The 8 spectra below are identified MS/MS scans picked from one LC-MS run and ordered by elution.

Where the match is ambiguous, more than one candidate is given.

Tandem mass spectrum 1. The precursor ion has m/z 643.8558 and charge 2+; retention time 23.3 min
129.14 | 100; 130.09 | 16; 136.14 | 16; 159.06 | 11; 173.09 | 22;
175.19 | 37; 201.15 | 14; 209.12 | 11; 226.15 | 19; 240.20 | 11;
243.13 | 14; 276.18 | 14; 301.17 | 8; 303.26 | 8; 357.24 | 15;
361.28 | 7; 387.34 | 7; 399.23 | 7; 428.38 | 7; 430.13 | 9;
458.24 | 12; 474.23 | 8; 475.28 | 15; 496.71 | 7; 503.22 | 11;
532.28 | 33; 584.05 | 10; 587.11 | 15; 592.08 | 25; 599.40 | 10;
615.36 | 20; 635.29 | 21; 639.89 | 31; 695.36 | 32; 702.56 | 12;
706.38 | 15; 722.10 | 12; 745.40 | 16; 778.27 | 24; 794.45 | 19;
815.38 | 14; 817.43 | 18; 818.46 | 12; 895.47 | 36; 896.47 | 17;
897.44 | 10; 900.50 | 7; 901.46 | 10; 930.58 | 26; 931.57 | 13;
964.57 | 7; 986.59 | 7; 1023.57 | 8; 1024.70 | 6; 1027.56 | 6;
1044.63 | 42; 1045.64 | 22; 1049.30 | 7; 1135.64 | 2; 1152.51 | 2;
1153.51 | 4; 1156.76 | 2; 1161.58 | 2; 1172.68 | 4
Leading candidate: NKNLDEVLVSR, very high, 99%
Mods: none
Molecular formula: C54H95N17O19
Calculated monoisotopic mass: 1285.6990 Da
Measured neutral mass: 1285.697 Da
Order taken from the database: E6-V7, V9-S10
Explained peaks: 175.19 y1 | 361.28 y3 | 474.23 y4 | 702.56 y6 | 817.43 y7 | 930.58 y8 | 1044.63 y9 | 1172.68 y10 | 587.11 y10++ | 243.13 b2 | 357.24 b3 | 1027.56 y9-NH3 | 226.15 b2-NH3 | 818.46 y7 isotope | 931.57 y8 isotope | 1045.64 y9 isotope

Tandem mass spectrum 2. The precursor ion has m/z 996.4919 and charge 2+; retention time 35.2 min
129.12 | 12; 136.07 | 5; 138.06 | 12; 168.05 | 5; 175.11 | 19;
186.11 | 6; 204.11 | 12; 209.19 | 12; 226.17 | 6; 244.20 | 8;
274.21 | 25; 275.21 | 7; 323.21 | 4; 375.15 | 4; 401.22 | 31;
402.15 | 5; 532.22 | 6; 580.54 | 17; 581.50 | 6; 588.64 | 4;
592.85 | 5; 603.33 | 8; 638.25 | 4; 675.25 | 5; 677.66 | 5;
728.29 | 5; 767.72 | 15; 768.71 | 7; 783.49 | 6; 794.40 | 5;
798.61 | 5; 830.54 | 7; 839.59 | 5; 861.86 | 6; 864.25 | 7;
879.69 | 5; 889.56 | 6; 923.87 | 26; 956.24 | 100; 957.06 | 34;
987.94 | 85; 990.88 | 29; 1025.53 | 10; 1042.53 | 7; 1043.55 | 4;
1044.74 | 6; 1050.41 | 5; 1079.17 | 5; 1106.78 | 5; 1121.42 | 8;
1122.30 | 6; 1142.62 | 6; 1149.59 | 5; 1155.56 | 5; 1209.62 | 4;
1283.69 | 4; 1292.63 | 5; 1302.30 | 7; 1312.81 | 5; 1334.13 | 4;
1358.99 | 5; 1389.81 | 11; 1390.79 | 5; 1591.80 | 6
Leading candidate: REDMAPHIYAVAQTAYR, very high, 99%
Mods: none
Molecular formula: C87H134N26O26S
Calculated monoisotopic mass: 1990.9683 Da
Protein: Unconventional myosin-XVIIIa (Myo18a, Q9JMH9)
Measured neutral mass: 1990.969 Da
Order taken from the database: R1-D3, Y9-A10, A12-Y16
Explained peaks: 175.11 y1 | 1042.53 y9 | 1155.56 y10 | 1292.63 y11 | 1389.81 y12 | 1591.80 y14 | 401.22 b3 | 532.22 b4 | 603.33 b5 | 592.85 b10++ | 1283.69 b11 | 1025.53 y9-NH3 | 129.12 a1 | 987.94 prec-H2O++ | 136.07 immonium Y | 402.15 b3 isotope | 1043.55 y9 isotope | 1390.79 y12 isotope

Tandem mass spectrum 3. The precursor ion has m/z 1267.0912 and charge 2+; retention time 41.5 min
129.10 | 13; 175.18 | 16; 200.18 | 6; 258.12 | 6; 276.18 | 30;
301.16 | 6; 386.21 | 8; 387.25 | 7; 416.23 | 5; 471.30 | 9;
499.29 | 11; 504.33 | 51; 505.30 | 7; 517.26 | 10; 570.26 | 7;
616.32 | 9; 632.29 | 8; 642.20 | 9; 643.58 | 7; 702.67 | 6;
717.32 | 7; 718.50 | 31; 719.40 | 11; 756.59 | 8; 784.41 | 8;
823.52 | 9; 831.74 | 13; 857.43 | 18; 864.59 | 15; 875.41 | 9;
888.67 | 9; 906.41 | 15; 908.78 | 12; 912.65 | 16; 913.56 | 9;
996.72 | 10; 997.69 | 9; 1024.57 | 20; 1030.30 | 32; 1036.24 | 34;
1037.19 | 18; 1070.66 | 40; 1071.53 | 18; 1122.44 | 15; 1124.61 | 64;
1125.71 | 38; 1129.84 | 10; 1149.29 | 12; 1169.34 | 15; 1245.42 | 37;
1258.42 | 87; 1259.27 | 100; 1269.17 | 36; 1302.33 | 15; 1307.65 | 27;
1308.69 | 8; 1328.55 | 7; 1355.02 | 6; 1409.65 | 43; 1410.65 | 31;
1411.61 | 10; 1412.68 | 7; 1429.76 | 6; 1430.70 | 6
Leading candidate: RSSTLAPAQPDGTESEWTDVETR, high, 90%
Mods: none
Molecular formula: C105H165N31O42
Calculated monoisotopic mass: 2532.1728 Da
Protein: Kinesin-like protein KIF23 (Kif23, E9Q5G3)
Measured neutral mass: 2532.168 Da
Order taken from the database: R1-A6, P7-A8, P10-D11, G12-E14, S15-E16, W17-D19, V20-E21
Explained peaks: 175.18 y1 | 276.18 y2 | 504.33 y4 | 906.41 y7 | 1122.44 y9 | 1409.65 y12 | 875.41 y15++ | 616.32 b6 | 784.41 b8 | 912.65 b9 | 1124.61 b11 | 1129.84 b21++ | 258.12 y2-H2O | 129.10 a1 | 517.26 a5 | 1258.42 prec-H2O++ | 505.30 y4 isotope | 913.56 b9 isotope | 1125.71 b11 isotope | 1410.65 y12 isotope

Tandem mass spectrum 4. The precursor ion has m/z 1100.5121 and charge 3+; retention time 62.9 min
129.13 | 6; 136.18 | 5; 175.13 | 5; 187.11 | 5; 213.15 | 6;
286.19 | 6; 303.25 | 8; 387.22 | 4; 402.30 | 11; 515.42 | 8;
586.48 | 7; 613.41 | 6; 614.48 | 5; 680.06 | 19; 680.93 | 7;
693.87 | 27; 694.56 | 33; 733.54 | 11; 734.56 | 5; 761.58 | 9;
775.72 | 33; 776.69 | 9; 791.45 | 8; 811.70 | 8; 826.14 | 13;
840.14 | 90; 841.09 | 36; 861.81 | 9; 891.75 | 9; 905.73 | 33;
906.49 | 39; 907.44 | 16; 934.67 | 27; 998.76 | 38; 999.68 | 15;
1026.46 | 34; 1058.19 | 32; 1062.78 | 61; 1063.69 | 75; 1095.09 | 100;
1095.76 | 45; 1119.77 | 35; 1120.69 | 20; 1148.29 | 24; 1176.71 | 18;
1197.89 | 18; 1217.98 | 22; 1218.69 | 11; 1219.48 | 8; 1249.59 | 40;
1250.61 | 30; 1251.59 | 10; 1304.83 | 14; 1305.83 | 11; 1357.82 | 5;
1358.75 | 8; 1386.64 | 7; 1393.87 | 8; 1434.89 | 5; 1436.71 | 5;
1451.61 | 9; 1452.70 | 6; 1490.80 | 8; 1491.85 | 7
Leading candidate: [Acetyl]-STFRQEDVEDHYEMGEELGSGQFAIVRK, very high, 99%
Mods: acetylation on the N-terminus
Molecular formula: C142H215N39O50S
Calculated monoisotopic mass: 3298.5201 Da
Protein: Death-associated protein kinase 3 (Dapk3, O54784)
Measured neutral mass: 3298.514 Da
Order taken from the database: S1-E6, V8-D10, G15-E16, E17-L18, G19-G21, R27-K28
Explained peaks: 303.25 y2 | 402.30 y3 | 515.42 y4 | 586.48 y5 | 733.54 y6 | 861.81 y7 | 1062.78 y10 | 1304.83 y12 | 1490.80 y14 | 811.70 y15++ | 1026.46 y18++ | 1197.89 y21++ | 791.45 b6 | 906.49 b7 | 1249.59 b10 | 1386.64 b11 | 693.87 b11++ | 775.72 b12++ | 840.14 b13++ | 998.76 b16++ | 1119.77 b18++ | 1357.82 b23++ | 129.13 y1-H2O | 286.19 y2-NH3 | 213.15 b2-H2O | 1358.75 a11 | 905.73 b14++ or b23+++ | 1148.29 y20++ or b19++ | 136.18 immonium Y | 734.56 y6 isotope | 907.44 b7 isotope | 1250.61 b10 isotope | 1305.83 y12 isotope | 1491.85 y14 isotope

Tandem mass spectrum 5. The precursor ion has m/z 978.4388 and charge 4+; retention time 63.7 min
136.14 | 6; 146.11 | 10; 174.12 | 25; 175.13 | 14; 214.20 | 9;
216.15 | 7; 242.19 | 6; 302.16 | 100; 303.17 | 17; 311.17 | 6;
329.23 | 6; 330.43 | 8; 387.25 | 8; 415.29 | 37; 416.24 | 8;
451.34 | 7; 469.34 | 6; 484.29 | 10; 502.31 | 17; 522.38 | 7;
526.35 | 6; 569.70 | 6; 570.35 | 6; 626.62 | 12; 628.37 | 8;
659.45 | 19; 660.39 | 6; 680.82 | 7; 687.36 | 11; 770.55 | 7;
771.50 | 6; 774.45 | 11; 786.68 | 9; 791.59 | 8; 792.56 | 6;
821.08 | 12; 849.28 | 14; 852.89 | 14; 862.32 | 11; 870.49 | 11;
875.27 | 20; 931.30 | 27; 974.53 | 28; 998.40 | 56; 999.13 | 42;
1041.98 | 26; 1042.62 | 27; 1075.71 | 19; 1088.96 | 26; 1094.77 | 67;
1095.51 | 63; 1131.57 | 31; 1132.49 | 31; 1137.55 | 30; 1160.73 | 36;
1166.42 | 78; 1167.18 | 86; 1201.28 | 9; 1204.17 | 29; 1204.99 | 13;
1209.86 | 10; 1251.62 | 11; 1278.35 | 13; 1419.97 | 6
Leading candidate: [Acetyl]-MQISQGTMGPPWHQSYHSSSSTSDLSNYDHAYLR, very high, 99%
Mods: acetylation on the N-terminus
Molecular formula: C168H244N48O57S2
Calculated monoisotopic mass: 3909.7111 Da
Protein: Protein Shroom3 (Shroom3, Q9QXN0)
Measured neutral mass: 3909.726 Da
Order taken from the database: G9-P10, P11-W12, Q14-Y16, H17-S21, T22-S23, Y32-L33
Explained peaks: 175.13 y1 | 451.34 y3 | 522.38 y4 | 659.45 y5 | 330.43 y5++ | 774.45 y6 | 469.34 y7++ | 526.35 y8++ | 569.70 y9++ | 1251.62 y10 | 626.62 y10++ | 680.82 y18+++ | 1209.86 y21++ | 1278.35 y22++ | 1419.97 y24++ | 998.40 y26+++ | 1041.98 y27+++ | 1075.71 y28+++ | 1094.77 y29+++ | 1137.55 y30+++ | 1166.42 y31+++ | 1204.17 y32+++ | 174.12 b1 | 302.16 b2 | 415.29 b3 | 502.31 b4 | 687.36 b6 | 786.68 b21+++ | 849.28 b23+++ | 484.29 b4-H2O | 770.55 b7-H2O | 146.11 a1 | 387.25 a3 | 136.14 immonium Y | 416.24 b3 isotope | 660.39 y5 isotope

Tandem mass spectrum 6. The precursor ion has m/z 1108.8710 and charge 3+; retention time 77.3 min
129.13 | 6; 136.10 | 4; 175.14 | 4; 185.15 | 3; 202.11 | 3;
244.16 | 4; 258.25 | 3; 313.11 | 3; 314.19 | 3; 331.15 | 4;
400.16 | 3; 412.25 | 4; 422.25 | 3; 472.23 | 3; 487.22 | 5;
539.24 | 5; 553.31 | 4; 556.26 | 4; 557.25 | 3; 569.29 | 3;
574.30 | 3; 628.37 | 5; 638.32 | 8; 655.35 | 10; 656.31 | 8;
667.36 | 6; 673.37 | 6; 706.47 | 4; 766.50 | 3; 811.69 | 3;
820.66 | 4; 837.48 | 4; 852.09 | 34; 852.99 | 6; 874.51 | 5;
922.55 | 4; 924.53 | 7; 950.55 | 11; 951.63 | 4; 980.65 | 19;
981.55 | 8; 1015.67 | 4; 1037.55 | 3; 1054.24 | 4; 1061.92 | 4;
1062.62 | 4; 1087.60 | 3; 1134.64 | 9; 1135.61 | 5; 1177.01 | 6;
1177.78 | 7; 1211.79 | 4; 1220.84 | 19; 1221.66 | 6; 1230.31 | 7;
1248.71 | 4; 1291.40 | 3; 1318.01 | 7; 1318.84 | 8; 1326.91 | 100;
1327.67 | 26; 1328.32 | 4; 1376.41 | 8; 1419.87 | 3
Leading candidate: GVSNESVPDSPARTPQPPEMNPLSAVNMFQK, very high, 99%
Mods: none
Molecular formula: C142H226N40O48S2
Calculated monoisotopic mass: 3323.5915 Da
Protein: Growth arrest-specific 2 like 3 (Gas2l3, A0A0R4J1A6)
Measured neutral mass: 3323.591 Da
Order taken from the database: G1-S3, N4-E5, P8-D9, S10-Q16, P17-M20, F29-K31
Explained peaks: 422.25 y3 | 553.31 y4 | 667.36 y5 | 766.50 y6 | 837.48 y7 | 924.53 y8 | 1037.55 y9 | 1134.64 y10 | 1248.71 y11 | 852.09 y15++ | 1220.84 y22++ | 1326.91 y24++ | 1376.41 y25++ | 1419.87 y26++ | 244.16 b3 | 487.22 b5 | 574.30 b6 | 673.37 b7 | 258.25 y2-NH3 | 556.26 b6-H2O | 655.35 b7-H2O | 1135.61 y10 isotope

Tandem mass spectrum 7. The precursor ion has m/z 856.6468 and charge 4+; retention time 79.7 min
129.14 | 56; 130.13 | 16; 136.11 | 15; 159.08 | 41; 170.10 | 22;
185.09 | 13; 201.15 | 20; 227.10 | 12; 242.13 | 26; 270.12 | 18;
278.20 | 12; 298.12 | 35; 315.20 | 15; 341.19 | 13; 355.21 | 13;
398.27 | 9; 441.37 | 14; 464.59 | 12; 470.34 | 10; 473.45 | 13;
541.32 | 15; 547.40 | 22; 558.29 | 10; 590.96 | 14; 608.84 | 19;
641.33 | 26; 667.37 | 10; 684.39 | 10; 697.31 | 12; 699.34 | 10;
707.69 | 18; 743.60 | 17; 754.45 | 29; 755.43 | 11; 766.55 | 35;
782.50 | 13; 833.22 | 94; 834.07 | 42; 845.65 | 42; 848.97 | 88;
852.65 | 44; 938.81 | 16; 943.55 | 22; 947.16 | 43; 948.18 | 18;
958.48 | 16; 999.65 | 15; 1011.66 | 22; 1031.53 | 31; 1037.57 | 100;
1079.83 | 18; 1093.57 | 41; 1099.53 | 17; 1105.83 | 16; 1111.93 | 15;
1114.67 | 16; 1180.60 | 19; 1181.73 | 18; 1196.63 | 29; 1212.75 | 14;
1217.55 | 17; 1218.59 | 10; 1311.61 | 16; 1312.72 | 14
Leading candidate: WKGFSEEHNTWEPEKNLDCPELISEFMK, very high, 99%
Mods: none
Molecular formula: C154H223N37O48S2
Calculated monoisotopic mass: 3422.5588 Da
Protein: Chromobox protein homolog 5 (Cbx5, Q61686)
Measured neutral mass: 3422.558 Da
Order taken from the database: W1-K2, G3-N9, P13-K15, N16-L17, P20-L22, S24-F26, M27-K28
Explained peaks: 278.20 y2 | 641.33 y5 | 754.45 y6 | 1093.57 y9 | 547.40 y9++ | 1196.63 y10 | 1311.61 y11 | 947.16 y16++ | 1011.66 y17++ | 1037.57 y26+++ | 315.20 b2 | 558.29 b9++ | 608.84 b10++ | 766.55 b12++ | 943.55 b15++ | 1114.67 b18++ | 743.60 b18+++ | 129.14 y1-H2O | 298.12 b2-NH3 | 355.21 b3-NH3 | 159.08 immonium W | 755.43 y6 isotope | 1312.72 y11 isotope

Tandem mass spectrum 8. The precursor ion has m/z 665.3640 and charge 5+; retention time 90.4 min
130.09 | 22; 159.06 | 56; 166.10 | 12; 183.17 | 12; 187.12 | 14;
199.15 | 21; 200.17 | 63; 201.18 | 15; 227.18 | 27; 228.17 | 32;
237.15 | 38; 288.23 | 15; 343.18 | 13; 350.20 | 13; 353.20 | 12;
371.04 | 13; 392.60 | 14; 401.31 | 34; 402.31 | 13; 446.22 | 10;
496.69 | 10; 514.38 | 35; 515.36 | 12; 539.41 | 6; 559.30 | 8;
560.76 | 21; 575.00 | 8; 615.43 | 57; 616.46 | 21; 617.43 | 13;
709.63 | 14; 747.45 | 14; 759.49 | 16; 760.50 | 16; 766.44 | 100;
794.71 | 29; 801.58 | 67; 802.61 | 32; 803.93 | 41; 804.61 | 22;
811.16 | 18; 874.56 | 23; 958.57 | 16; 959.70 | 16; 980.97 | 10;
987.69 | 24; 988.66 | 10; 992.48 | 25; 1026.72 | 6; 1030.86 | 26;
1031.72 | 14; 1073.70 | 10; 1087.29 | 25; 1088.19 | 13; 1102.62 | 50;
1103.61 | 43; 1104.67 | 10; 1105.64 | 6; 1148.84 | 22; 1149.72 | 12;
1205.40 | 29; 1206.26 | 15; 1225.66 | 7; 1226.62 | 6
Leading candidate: VHLENMGSHDIVDGNHRLTLGLIWTIILR, high, 90%
Mods: none
Molecular formula: C148H240N44O41S
Calculated monoisotopic mass: 3321.7768 Da
Protein: Spectrin beta chain, non-erythrocytic 1 (Sptbn1, Q62261)
Measured neutral mass: 3321.784 Da
Order taken from the database: V1-H2, E4-D10, I11-T19, L20-G21, L28-R29
Explained peaks: 288.23 y2 | 401.31 y3 | 514.38 y4 | 615.43 y5 | 801.58 y6 | 1102.62 y19++ | 237.15 b2 | 350.20 b3 | 560.76 b10++ | 709.63 b19+++ | 1148.84 b21++ | 766.44 b21+++ | 1205.40 b22++ | 803.93 b22+++ | 159.06 immonium W | 402.31 y3 isotope | 515.36 y4 isotope | 616.46 y5 isotope | 802.61 y6 isotope

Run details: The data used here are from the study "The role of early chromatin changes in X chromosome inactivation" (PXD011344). The sample was prepared from Mus musculus. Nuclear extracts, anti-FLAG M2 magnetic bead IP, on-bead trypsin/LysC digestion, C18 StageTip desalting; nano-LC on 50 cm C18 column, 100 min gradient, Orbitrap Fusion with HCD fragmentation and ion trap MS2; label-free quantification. Sample details: strain: TX1072 female embryonic stem cell line or derived clone; material: embryonic stem cell nuclear extract; extract: anti-FLAG immunoprecipitation, on-bead digest. Enzymatic digestion was performed using trypsin. Data were collected with HCD fragmentation on Orbitrap Fusion. Fragment masses are of low resolution, good to about 0.5 m/z.